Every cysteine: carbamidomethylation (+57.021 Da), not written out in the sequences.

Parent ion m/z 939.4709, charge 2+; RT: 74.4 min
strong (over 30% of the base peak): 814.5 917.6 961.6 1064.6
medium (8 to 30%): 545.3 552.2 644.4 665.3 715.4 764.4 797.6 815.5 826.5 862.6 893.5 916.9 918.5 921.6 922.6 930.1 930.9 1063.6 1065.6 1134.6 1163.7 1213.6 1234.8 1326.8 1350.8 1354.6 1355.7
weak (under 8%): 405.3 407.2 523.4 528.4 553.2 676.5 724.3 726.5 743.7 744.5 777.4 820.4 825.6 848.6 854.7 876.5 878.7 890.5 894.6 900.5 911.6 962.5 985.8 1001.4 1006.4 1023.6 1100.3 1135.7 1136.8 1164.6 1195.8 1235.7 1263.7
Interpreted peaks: 405.3 y3 | 528.4 b5 | 552.2 y4 | 553.2 y4 isotope | 665.3 y5 | 726.5 b7-H2O | 764.4 y6 | 815.5 b8 | 876.5 y7-NH3 | 893.5 y7 | 894.6 y7 isotope | 1063.6 y9 | 1134.6 y10 | 1135.7 y10 isotope | 1195.8 b12-H2O | 1213.6 b12 | 1263.7 y11 | 1326.8 b13 | 1350.8 y12
Putative peptide: IATELSEAGLEVLFDDR, 0.90
Monoisotopic mass: 1876.9418 Da
Explained intensity: 23%
Cleavages seen: 9 of 16
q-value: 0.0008
Source protein: Proline--tRNA ligase (proS, U1F940)
Protein positions: 510-526
Residues the ladder does not order: I1-L5, G9-L10, D15-R17

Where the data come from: Sample source (organism): Cutibacterium granulosum DSM 20700. The proteins underwent trypsin digestion. The fragmentation method was CID, and the measurements were made on Orbitrap Fusion Lumos. MS2 resolution: low (0.5 m/z tolerance).